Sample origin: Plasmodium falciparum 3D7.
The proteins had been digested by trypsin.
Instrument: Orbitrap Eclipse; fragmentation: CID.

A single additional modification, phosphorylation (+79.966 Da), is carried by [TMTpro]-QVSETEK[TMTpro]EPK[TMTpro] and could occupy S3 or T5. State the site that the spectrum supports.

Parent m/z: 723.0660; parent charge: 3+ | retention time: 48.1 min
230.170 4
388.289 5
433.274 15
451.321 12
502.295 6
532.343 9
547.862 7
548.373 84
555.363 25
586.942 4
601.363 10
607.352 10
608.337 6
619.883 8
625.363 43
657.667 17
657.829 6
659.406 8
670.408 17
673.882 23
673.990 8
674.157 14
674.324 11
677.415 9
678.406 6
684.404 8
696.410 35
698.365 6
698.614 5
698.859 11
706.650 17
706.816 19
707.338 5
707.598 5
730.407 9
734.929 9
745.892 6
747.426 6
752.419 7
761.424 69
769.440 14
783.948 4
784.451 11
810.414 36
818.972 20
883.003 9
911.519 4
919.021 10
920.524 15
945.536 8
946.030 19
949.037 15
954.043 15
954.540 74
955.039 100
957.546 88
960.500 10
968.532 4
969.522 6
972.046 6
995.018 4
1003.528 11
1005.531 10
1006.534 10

The evidence from y6^2 at 670.408 and y7^2 at 734.929 fits S3 and not T5. The location is S3: [TMTpro]-QVS[Phospho]ETEK[TMTpro]EPK[TMTpro].

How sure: confident, 99%
Ions assigned: 433.274: b1 | 451.321: y1 | 532.343: b2 | 548.373: y2 | 555.363: y4^2 | 601.363: b3-H3PO4 | 619.883: y5^2 | 659.406: y3-H2O | 670.408: y6^2 | 677.415: y3 | 730.407: b4-H3PO4 | 734.929: y7^2 | 745.892: b7^2 | 761.424: b8-H3PO4^2 | 769.440: y8-H3PO4^2 | 810.414: b8^2 | 818.972: y9-H3PO4^2 | 960.500: b6-H3PO4